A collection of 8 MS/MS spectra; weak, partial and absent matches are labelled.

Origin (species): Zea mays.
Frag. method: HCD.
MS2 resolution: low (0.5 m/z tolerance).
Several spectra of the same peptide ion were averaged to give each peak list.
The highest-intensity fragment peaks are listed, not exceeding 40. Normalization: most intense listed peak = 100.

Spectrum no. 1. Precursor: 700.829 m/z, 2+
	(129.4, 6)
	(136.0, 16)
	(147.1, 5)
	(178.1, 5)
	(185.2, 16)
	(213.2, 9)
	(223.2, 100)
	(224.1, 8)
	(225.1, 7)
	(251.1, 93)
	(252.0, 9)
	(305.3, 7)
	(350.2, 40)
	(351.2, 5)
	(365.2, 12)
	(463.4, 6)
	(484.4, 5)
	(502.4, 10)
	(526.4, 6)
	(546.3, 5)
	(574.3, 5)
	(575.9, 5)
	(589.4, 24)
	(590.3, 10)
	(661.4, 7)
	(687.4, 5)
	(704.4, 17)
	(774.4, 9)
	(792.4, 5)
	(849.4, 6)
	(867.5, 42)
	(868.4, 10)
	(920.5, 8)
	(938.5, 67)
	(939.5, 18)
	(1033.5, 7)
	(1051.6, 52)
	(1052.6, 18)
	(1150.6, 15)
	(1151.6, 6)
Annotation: 147.1 is y1 | 365.2 is y3 | 502.4 is y4 | 589.4 is y5 | 704.4 is y6 | 867.5 is y7 | 938.5 is y8 | 1051.6 is y9 | 526.4 is y9++ | 1150.6 is y10 | 575.9 is y10++ | 251.1 is b2 | 350.2 is b3 | 463.4 is b4 | 484.4 is y4-H2O | 687.4 is y6-NH3 | 849.4 is y7-H2O | 920.5 is y8-H2O | 1033.5 is y9-H2O | 223.2 is a2 | 136.0 is imm Y | 351.2 is b3 iso1 | 590.3 is y5 iso1 | 868.4 is y7 iso1 | 939.5 is y8 iso1 | 1052.6 is y9 iso1 | 1151.6 is y10 iso1
Likeliest peptide: SYVLAYDSHSMK [very strong]

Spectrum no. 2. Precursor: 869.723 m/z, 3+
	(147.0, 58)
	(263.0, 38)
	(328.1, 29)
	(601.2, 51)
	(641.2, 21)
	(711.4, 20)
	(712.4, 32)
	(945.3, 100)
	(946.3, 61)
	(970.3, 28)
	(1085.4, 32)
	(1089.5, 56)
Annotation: 147.0 is y1 | 601.2 is y5 | 712.4 is y12++ | 970.3 is b9 | 1085.4 is b10 | 711.4 is y6-H2O
Likeliest peptide: VEAQQSQQADVM(ox)DAN(deam)M(ox)VQEEVPK [very weak]; else VEAQQSQQADVM(ox)DANM(ox)VQ(deam)EEVPK [very weak]; else VEAQQSQQ(deam)ADVM(ox)DANM(ox)VQEEVPK [very weak]; else VEAQQSQ(deam)QADVM(ox)DANM(ox)VQEEVPK [very weak]

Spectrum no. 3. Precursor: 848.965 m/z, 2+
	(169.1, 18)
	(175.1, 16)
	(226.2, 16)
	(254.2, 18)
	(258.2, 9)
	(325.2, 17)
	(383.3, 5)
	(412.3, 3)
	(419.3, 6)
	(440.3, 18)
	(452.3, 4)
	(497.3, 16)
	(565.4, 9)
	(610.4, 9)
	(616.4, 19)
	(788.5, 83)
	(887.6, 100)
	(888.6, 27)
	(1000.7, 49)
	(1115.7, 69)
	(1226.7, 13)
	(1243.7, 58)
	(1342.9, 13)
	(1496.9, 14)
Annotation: 175.1 is y1 | 616.4 is y5 | 788.5 is y7 | 887.6 is y8 | 1000.7 is y9 | 1115.7 is y10 | 1243.7 is y11 | 1342.9 is y12 | 1496.9 is y14 | 258.2 is b3 | 1226.7 is y11-NH3 | 565.4 is b6-NH3 | 888.6 is y8 iso1
Likeliest peptide: TVGPVQDIVATVVNER [very strong]

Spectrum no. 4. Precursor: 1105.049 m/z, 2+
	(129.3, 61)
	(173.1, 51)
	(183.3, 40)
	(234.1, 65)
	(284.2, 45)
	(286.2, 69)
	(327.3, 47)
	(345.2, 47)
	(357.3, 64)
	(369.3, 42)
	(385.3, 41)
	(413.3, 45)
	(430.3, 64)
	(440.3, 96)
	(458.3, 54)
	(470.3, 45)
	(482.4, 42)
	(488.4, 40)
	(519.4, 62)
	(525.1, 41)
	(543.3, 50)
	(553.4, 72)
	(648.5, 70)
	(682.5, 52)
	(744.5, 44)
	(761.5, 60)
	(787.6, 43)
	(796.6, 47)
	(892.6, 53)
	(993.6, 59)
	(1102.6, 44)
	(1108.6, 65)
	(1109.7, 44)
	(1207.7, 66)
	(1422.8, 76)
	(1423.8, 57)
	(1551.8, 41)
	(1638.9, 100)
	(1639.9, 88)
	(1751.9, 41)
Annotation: 234.1 is y2 | 519.4 is y5 | 648.5 is y6 | 761.5 is y7 | 892.6 is y8 | 993.6 is y9 | 1108.6 is y10 | 1207.7 is y11 | 1422.8 is y13 | 1551.8 is y14 | 1638.9 is y15 | 1751.9 is y16 | 173.1 is b2 | 345.2 is b4 | 458.3 is b5 | 787.6 is b8 | 440.3 is b5-H2O | 553.4 is b6-H2O | 430.3 is a5 | 543.3 is a6 | 1109.7 is y10 iso1 | 1423.8 is y13 iso1 | 1639.9 is y15 iso1
Likeliest peptide: TADGLLSESQVDTMLETAISK [very strong]

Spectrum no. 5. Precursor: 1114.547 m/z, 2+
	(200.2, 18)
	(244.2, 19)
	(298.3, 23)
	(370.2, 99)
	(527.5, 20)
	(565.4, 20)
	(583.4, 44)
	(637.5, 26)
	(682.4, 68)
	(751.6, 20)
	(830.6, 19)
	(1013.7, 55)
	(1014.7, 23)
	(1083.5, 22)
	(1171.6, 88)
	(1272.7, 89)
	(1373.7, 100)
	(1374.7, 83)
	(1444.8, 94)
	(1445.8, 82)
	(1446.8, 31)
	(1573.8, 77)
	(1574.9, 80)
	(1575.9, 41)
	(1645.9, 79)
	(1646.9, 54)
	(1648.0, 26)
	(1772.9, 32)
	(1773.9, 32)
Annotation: 682.4 is y6 | 1013.7 is y9 | 1171.6 is y11 | 1272.7 is y12 | 1373.7 is y13 | 1444.8 is y14 | 1573.8 is y15 | 1772.9 is y17 | 1083.5 is y10-NH3 | 637.5 is b7-H2O | 244.2 is a3 | 1014.7 is y9 iso1 | 1374.7 is y13 iso1 | 1445.8 is y14 iso1 | 1574.9 is y15 iso1 | 1773.9 is y17 iso1
Likeliest peptide: SLAALQAEATTASSMLSSGFER [strong]

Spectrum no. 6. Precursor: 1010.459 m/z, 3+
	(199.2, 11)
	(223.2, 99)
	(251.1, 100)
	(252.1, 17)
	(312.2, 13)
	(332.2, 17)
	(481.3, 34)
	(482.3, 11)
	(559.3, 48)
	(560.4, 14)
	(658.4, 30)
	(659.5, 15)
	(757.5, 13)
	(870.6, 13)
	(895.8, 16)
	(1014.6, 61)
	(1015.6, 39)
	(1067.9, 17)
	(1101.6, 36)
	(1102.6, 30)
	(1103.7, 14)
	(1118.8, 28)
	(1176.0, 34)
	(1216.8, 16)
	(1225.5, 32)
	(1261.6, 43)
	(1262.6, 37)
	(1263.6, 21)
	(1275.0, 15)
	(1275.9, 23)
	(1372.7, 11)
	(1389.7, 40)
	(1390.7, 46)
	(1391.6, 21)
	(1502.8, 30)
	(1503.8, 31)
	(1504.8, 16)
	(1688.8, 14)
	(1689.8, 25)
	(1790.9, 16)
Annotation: 312.2 is y2 | 559.3 is y4 | 658.4 is y5 | 757.5 is y6 | 1014.6 is y8 | 1101.6 is y9 | 1261.6 is y10 | 1390.7 is y11 | 1503.8 is y12 | 1689.8 is y13 | 1790.9 is y14 | 895.8 is y14++ | 1067.9 is y18++ | 1118.8 is y19++ | 1176.0 is y20++ | 1225.5 is y21++ | 1275.0 is y22++ | 251.1 is b2 | 481.3 is b4 | 1372.7 is y11-H2O | 1216.8 is y21-H2O++ | 332.2 is b3-H2O | 223.2 is a2 | 482.3 is b4 iso1 | 560.4 is y4 iso1 | 659.5 is y5 iso1 | 1015.6 is y8 iso1 | 1102.6 is y9 iso1 | 1262.6 is y10 iso1 | 1391.6 is y11 iso1 | 1504.8 is y12 iso1
Likeliest peptide: SYVMVVDTGSSLTWLQ(deam)C(cam)SPC(cam)VVSC(cam)HR [very strong]

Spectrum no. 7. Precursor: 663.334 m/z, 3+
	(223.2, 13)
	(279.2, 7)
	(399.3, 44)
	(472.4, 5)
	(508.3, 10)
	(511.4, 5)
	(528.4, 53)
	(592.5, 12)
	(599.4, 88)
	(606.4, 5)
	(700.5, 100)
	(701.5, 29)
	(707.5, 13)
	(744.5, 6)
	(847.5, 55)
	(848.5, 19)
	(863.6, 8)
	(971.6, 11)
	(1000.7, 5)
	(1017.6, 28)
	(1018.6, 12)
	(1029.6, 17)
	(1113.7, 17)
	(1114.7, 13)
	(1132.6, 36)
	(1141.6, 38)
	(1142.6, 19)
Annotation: 399.3 is y3 | 528.4 is y4 | 599.4 is y5 | 700.5 is y6 | 847.5 is y7 | 1017.6 is y9 | 1132.6 is y10 | 606.4 is b5 | 971.6 is b8 | 1141.6 is b10 | 511.4 is y4-NH3 | 1113.7 is a10 | 701.5 is y6 iso1 | 848.5 is y7 iso1 | 1018.6 is y9 iso1 | 1142.6 is b10 iso1
Likeliest peptide: TYDLLHLDGLFTAESHR [very strong]

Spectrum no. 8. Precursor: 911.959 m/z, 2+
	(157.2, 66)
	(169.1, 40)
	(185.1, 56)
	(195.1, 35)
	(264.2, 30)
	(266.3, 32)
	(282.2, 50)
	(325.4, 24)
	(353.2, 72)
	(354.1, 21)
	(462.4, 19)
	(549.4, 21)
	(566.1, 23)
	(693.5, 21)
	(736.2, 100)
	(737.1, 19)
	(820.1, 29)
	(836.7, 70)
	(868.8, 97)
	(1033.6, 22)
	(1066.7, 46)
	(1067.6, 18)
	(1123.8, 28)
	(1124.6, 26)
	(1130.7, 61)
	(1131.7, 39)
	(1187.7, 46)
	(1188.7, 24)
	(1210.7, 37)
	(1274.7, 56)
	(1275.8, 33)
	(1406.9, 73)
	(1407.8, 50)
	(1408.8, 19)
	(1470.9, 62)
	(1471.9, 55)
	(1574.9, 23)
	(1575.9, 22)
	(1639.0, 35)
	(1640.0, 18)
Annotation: 1033.6 is y10 | 1130.7 is y11 | 566.1 is y11++ | 1274.7 is y13 | 1470.9 is y15 | 736.2 is y15++ | 1639.0 is y17 | 820.1 is y17++ | 868.8 is y18++ | 185.1 is b2 | 282.2 is b3 | 353.2 is b4 | 549.4 is b6 | 693.5 is b8 | 264.2 is b3-H2O | 157.2 is a2 | 325.4 is a4 | 1187.7 is y12 or b14 | 354.1 is b4 iso1 | 1131.7 is y11 iso1 | 1275.8 is y13 iso1 | 1471.9 is y15 iso1 | 1640.0 is y17 iso1
Likeliest peptide: SPPAPVSGPPASAAM(ox)QSVR [strong]